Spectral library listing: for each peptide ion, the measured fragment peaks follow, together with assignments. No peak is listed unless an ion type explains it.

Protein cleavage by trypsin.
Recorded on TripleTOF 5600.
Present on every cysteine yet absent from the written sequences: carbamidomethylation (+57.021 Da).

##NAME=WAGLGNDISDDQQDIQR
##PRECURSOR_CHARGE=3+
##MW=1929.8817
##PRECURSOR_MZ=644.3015
{158.094, 1180} (y1-NH3),{159.092, 1494} (immonium W),{175.119, 2290} (y1),{203.068, 907} (internal SD),{230.129, 1261} (a2),{244.095, 1359} (internal DQ),{258.125, 1863} (b2),{286.149, 2096} (y2-NH3)
{287.097, 1213} (internal GND),{303.178, 4586} (y2),{315.143, 3662} (b3),{318.093, 1931} (internal SDD),{385.208, 650} (y6-H2O²⁺),{400.184, 751} (internal LGND),{400.232, 1508} (a4),{416.263, 6229} (y3)
{428.228, 1070} (b4),{446.152, 1162} (internal SDDQ),{485.249, 1117} (b5),{514.270, 744} (y4-NH3),{531.288, 9999} (y4),{599.299, 1083} (b6),{641.341, 973} (y5-H2O),{642.322, 2043} (y5-NH3)
{659.348, 9287} (y5),{696.306, 893} (b7-H2O),{697.297, 3271} (b7-NH3),{714.323, 8843} (b7),{770.379, 3594} (y6-NH3),{787.403, 4770} (y6),{809.394, 1003} (b8-H2O),{810.392, 1545} (b8-NH3)
{827.403, 3558} (b8),{885.420, 1229} (y7-NH3),{902.431, 3523} (y7),{914.440, 1086} (b9),{1000.429, 1076} (y8-NH3),{1017.461, 3743} (y8),{1029.471, 1343} (b10),{1086.482, 1981} (y9-H2O)
{1087.468, 839} (y9-NH3),{1104.490, 1391} (y9),{1144.502, 1217} (b11)
$$$$
Certainty: 0.99

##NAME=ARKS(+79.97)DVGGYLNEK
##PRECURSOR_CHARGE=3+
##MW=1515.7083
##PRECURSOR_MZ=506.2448
{112.086, 710} (immonium R-NH3),{129.103, 2225} (y1-H2O),{130.085, 902} (y1-NH3),{136.076, 4655} (immonium Y),{147.113, 1183} (y1),{211.119, 3156} (b2-NH3),{228.143, 1894} (b2),{258.144, 3142} (y2-H2O)
{276.156, 1799} (y2),{278.114, 1255} (internal GGY),{320.185, 710} (b6-H3PO4²⁺),{356.243, 3274} (b3),{373.173, 2561} (y3-NH3),{390.196, 3769} (y3),{425.264, 2095} (b4-H3PO4),{486.259, 666} (y4-NH3)
{503.283, 2462} (y4),{540.290, 6688} (b5-H3PO4),{621.281, 382} (b11²⁺),{638.266, 1991} (b5),{639.354, 379} (b6-H3PO4),{666.346, 618} (y5),{696.381, 760} (b7-H3PO4),{723.367, 2761} (y6)
{753.410, 724} (b8-H3PO4),{780.393, 7353} (y7),{794.365, 189} (b7),{851.366, 270} (b8),{879.463, 713} (y8),{1014.437, 237} (b9),{1516.722, 9999} (parent)
$$$$
Certainty: 0.99

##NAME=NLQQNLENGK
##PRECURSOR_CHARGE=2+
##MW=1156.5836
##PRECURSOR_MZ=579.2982
{101.072, 1534} (immonium Q),{129.102, 1918} (y1-H2O),{147.111, 1059} (y1),{200.138, 6708} (a2),{204.134, 2013} (y2),{211.109, 1246} (b2-NH3),{228.135, 3930} (b2),{301.149, 2431} (y3-NH3)
{318.177, 5366} (y3),{339.164, 1760} (b3-NH3),{356.193, 3547} (b3),{429.210, 2115} (y4-H2O),{430.194, 1534} (y4-NH3),{447.220, 4846} (y4),{456.731, 2209} (y8-H2O²⁺),{467.225, 2052} (b4-NH3)
{484.250, 1777} (b4),{560.305, 3723} (y5),{570.784, 1924} (parent-NH3²⁺),{657.322, 1731} (y6-NH3),{674.348, 5112} (y6),{694.357, 1053} (b6-NH3),{711.378, 1276} (b6),{784.402, 2301} (y7-H2O)
{785.377, 4314} (y7-NH3),{802.405, 7900} (y7),{913.443, 5854} (y8-NH3),{930.463, 9999} (y8),{954.467, 959} (b8)
$$$$
Certainty: 0.99